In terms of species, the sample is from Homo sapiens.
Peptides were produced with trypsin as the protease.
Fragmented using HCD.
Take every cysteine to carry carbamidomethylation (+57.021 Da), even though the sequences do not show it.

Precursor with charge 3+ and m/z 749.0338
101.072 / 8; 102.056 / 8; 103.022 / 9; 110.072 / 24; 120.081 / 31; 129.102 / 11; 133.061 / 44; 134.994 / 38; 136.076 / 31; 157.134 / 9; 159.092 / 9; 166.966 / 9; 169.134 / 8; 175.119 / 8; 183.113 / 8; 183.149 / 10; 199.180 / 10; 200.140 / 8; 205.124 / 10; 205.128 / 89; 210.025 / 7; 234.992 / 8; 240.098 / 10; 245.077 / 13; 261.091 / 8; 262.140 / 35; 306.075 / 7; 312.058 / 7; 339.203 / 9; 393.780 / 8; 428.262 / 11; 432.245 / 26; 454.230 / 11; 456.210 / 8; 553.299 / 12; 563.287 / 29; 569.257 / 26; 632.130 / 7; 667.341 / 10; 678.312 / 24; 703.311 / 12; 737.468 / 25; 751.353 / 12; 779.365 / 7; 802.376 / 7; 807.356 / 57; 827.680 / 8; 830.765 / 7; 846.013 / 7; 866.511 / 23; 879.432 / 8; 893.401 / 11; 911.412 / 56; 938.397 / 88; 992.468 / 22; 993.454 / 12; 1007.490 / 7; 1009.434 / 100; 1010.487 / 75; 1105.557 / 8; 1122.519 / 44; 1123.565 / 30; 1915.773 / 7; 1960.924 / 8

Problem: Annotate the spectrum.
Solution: 262.14 (y2 +DK), 432.25 (y4 +GL), 563.29 (y5 +M), 678.31 (y6 +D), 807.36 (y7 +E), 938.40 (y8 +M), 1009.43 (y9 +A), 1122.52 (y10 +L), 553.30 (b5), 667.34 (b6 +N), 911.41 (b8 +ED), 1010.49 (b9 +V), 1123.57 (b10 +L), 129.10 (y1-H2O), 779.37 (b7-NH3), 893.40 (b8-H2O), 992.47 (b9-H2O), 993.45 (b9-NH3), 1105.56 (b10-H2O), 101.07 (a1), 200.14 (a2), 245.08 (int ED), 261.09 (int ME), 454.23 (int PLNE), 569.26 (int PLNED), 102.06 (Imm-E)

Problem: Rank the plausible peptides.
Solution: {"QVDPLNEDVLLAMEDMGLDK": "very strong"}

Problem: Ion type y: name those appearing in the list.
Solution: y2, y4, y5, y6, y7, y8, y9 and y10.